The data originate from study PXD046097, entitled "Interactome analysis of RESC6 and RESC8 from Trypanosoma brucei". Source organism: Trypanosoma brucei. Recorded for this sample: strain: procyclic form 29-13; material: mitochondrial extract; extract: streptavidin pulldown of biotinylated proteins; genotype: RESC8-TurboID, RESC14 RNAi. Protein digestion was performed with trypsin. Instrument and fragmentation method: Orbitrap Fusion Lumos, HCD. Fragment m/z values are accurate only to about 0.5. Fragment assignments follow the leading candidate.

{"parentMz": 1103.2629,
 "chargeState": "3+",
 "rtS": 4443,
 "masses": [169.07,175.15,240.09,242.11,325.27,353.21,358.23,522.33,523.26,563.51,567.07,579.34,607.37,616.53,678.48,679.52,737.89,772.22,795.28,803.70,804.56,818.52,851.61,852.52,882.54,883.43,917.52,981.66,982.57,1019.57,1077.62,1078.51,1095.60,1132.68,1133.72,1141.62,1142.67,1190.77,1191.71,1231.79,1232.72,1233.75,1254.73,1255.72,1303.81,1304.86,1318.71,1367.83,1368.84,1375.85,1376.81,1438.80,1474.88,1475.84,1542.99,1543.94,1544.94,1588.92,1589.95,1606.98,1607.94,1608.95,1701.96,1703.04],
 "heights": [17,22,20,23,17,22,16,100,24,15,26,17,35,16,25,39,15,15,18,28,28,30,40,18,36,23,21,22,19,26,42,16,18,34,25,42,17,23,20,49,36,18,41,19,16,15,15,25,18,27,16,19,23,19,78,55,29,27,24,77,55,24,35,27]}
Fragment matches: 175.15 is y1, 522.33 is y4, 678.48 is y6, 882.54 is y8, 981.66 is y9, 1141.62 is y10, 1254.73 is y11, 1367.83 is y12, 1438.80 is y13, 1606.98 is y15, 917.52 is y17++, 242.11 is b2, 607.37 is b5, 1019.57 is b9, 1132.68 is b10, 567.07 is b10++, 1231.79 is b11, 616.53 is b11++, 1318.71 is b12, 1375.85 is b13, 1474.88 is b14, 737.89 is b14++, 1588.92 is b15, 795.28 is b15++, 1701.96 is b16, 851.61 is b16++, 523.26 is y4 13C, 883.43 is y8 13C, 1133.72 is b10 13C, 1142.67 is y10 13C, 1232.72 is b11 13C, 1255.72 is y11 13C, 1368.84 is y12 13C, 1376.81 is b13 13C, 1475.84 is b14 13C, 1589.95 is b15 13C, 1607.94 is y15 13C, 1703.04 is b16 13C
Hits:
1. IQVEHPVSELVSGVNLPAALLC(cam)VGM(ox)GVPLHR: 99%
Formula: C146H243N41O42S2 | Calculated monoisotopic mass: 3306.7581 Da | Error: +2.7 ppm | Explained intensity: 64% | Protein: Acetyl-CoA carboxylase, putative (Tb08.10K10.720, Q57YR7) | Precursor neutral mass: 3306.767 Da | Order not fixed by the main ion series: I1-Q2, V3-H5, P6-E9, P17-A18, G24-M25, G26-V27, P28-H30